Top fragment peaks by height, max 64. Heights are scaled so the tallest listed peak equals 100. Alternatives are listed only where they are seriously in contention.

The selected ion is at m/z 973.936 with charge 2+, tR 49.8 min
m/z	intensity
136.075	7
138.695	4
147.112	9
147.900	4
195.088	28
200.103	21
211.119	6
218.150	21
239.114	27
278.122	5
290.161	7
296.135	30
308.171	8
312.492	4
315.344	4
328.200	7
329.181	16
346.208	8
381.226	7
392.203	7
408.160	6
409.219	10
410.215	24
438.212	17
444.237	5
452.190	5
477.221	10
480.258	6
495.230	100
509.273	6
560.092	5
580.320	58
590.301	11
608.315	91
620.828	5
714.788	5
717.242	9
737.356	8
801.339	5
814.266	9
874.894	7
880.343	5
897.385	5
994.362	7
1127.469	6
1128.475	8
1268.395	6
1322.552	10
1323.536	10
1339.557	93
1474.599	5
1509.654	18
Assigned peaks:
- y1, 147.112
- y2, 218.150
- y3, 346.208
- y4, 509.273
- y6, 737.356
- y7, 897.385
- y9, 1127.469
- y11, 1339.557
- y13, 1509.654
- b2, 200.103
- b4, 438.212
- b5, 495.230
- b6, 608.315
- b14++, 801.339
- y3-H2O, 328.200
- y3-NH3, 329.181
- y11-NH3, 1322.552
- b5-H2O, 477.221
- b6-H2O, 590.301
- a4, 410.215
- a6, 580.320
- HG internal, 195.088
- TH-CO internal, 211.119
- TH internal, 239.114
- THG-H2O internal, 278.122
- THG internal, 296.135
- HGI internal, 308.171
- THGI internal, 409.219
- immonium Y, 136.075
- y9 isotope, 1128.475
Likeliest peptide: AQTHGIPDETC[+57.0215]NNYQAK (almost certain, 99%)
Modifications: carbamidomethylation on C11
Theoretical neutral mass: 1945.8588 Da
Cleavages seen: 11 of 16
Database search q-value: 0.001
Observed mass: 1945.857 Da
Peptide ends: one end was not made by the enzyme

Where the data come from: Organism of origin: Nematostella vectensis. For digestion, trypsin was used. For these measurements the instrument was Q Exactive and fragmentation was done by HCD.